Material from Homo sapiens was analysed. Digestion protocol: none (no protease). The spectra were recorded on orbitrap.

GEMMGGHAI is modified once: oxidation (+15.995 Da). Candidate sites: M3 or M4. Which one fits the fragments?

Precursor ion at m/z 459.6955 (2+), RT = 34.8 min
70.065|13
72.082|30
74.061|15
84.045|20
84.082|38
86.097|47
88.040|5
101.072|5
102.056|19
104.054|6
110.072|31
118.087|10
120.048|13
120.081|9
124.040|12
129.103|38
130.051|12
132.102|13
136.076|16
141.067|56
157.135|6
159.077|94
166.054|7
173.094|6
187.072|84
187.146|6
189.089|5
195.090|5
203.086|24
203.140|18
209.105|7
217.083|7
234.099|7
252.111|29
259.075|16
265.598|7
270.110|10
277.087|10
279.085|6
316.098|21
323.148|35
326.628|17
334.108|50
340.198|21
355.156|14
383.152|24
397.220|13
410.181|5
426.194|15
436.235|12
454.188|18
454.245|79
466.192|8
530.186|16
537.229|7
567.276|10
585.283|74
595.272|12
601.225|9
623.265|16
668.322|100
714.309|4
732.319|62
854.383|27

When tested against b3 at 334.108 and y6 at 585.283, the placement at M3 holds and the placement at M4 does not. It is on M3, making the peptide GEM[Oxidation]MGGHAI.

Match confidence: 99%
Peak labels: 668.32 [y7-CH4SO] | 159.08 [a2] | 187.07 [b2] | 454.25 [y5] | 585.28 [y6] | 732.32 [y7] | 334.11 [b3] | 86.10 [L/I immonium] | 323.15 [int(GGHA)] | 110.07 [H immonium] | 252.11 [int(GGH)] | 383.15 [int(MGGH)] | 316.10 [b3-H2O] | 340.20 [y3] | 84.05 [E-H2O immonium] | 102.06 [E immonium] | 203.14 [y2] | 259.08 [int(EM[Oxidation]-H2O)] | 132.10 [y1] | 397.22 [y4] | 277.09 [int(EM[Oxidation])] | 270.11 [b3-CH4SO] | 209.11 [int(HA)] | 279.09 [int(M[Oxidation]M)] | 104.05 [M immonium] | 195.09 [int(GH)]